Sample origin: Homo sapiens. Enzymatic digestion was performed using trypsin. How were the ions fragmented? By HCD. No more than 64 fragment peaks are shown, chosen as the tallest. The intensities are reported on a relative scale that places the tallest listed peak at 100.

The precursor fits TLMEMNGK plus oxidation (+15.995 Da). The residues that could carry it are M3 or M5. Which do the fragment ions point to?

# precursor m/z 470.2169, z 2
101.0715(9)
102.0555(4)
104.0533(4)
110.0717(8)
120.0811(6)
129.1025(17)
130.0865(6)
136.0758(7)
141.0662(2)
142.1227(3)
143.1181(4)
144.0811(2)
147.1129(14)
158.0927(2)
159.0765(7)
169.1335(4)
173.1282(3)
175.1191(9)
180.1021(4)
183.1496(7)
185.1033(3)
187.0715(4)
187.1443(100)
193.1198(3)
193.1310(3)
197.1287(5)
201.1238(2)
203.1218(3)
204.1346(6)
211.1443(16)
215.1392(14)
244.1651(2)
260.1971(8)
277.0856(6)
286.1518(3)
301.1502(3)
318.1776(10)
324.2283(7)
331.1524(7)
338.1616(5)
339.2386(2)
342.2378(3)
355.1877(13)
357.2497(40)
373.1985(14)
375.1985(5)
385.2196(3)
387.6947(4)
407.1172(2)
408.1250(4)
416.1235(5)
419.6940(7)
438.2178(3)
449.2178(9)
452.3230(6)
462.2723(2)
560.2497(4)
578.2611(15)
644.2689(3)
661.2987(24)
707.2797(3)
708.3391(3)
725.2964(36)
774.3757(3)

M3, not M5, is consistent with y4 at 449.2178 and y5 at 578.2611. Site: M3. Peptide: TLM(ox)EMNGK.

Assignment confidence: confident, 99%
Interpreted peaks: {"imm. E": 102.06, "imm. M": 104.05, "y1-H2O": 129.10, "y1-NH3": 130.09, "y1": 147.11, "a2": 187.14, "b2-H2O": 197.13, "y2": 204.13, "b2": 215.14, "M(ox)E internal": 277.09, "y3-NH3": 301.15, "y3": 318.18, "y7-CH4SO^2": 387.69, "M(ox)EM internal": 408.13, "y7^2": 419.69, "precursor-CH4SO^2": 438.22, "y4": 449.22, "y5-H2O": 560.25, "y5": 578.26, "y6-CH4SO": 661.30, "y6-H2O": 707.28, "y6": 725.30}